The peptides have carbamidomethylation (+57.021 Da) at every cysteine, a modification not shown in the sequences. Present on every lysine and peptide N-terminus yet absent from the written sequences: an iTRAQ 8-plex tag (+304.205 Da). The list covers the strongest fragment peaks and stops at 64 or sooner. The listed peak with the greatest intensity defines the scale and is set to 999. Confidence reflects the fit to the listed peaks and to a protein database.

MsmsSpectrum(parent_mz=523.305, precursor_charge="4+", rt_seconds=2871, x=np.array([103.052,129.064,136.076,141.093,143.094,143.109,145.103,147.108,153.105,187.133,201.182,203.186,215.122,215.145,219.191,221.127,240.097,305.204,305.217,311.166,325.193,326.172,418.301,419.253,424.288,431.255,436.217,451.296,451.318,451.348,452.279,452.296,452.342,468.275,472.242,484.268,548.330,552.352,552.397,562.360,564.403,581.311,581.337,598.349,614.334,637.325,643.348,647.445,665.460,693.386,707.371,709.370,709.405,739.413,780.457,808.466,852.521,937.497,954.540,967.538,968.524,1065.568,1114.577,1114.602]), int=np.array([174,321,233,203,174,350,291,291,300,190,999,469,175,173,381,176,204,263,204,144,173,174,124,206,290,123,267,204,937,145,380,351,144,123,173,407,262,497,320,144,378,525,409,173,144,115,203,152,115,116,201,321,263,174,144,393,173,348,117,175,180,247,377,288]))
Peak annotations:
* 451.318 = y1 +K
* 564.403 = y2 +L
* 562.360 = y7^2
* 468.275 = b1 +Y
* 739.413 = b3 +RD
* 484.268 = b5^2 +LD
* 1114.577 = b6 +F
* 614.334 = b7^2 +I
* 707.371 = b9^2 +GE
* 136.076 = imm(Y)
Peptide candidates:
- YRDLDFIGEILK, probability 0.99
Formula: C83[13C]14H156N22[15N]2O26; Explained intensity: 18%; Bonds covered: 8 of 11; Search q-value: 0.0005; Protein: BAHD acyltransferase (Ahy_B03g061847, A0A444ZS56); Neutral mass: 2089.191 Da; Order not shown by the fragments: R2-D3, L4-D5, G8-E9

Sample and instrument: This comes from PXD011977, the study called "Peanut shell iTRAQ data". Organism of origin: Arachis hypogaea. The sample: run type: fraction series; material: shell; extract: high-pH reversed-phase peptide fraction; itraq channels: mixed treatment conditions. The proteins underwent trypsin digestion. The instrument was TripleTOF 5600.